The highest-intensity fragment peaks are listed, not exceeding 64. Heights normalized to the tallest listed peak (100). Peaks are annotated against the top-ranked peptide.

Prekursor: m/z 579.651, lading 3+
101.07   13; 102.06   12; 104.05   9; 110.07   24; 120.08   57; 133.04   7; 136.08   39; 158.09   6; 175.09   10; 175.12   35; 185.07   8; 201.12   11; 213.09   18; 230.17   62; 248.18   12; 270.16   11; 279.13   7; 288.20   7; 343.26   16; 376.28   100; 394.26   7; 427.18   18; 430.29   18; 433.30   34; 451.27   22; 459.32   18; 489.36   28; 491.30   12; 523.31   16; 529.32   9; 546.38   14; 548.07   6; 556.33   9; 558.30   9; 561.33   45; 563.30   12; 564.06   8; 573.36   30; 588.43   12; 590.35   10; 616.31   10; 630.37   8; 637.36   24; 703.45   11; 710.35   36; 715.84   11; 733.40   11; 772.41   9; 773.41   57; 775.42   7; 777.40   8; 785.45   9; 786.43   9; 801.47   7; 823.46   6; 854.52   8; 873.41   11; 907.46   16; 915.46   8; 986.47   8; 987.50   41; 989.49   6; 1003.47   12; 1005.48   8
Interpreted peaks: 104.05 imm. M, 230.17 intact tag, 343.26 b1, 376.28 y1, 427.18 internal-PDVD, 430.29 b2, 459.32 y2-64, 523.31 y2, 561.33 b3, 573.36 y3-64, 637.36 y3, 733.40 y4-17, 773.41 b5, 801.47 y5-64, 987.50 b7
Candidate: (tmt)-ISMPDVDLNM(ox)K(tmt) (firm)
Mods: a TMT 6/10/11-plex tag on the N-terminus, oxidation on M10 and a TMT 6/10/11-plex tag on K11; Molecular formula: C69[13C]8H131N15[15N]2O23S2; Calculated monoisotopic mass: 1735.9254 Da; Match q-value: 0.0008

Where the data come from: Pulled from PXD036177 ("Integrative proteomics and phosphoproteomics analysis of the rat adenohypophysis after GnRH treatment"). Organism of origin: Rattus norvegicus. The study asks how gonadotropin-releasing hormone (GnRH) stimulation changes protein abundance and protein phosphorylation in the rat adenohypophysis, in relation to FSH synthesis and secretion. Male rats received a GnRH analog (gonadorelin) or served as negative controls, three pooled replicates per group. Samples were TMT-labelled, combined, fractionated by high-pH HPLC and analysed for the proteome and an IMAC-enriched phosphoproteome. Experimental condition: material: adenohypophysis; multiplexed conditions: negative control and GnRH (gonadorelin) treated. Peptides were produced with trypsin as the protease. Acquired on Q Exactive HF with HCD.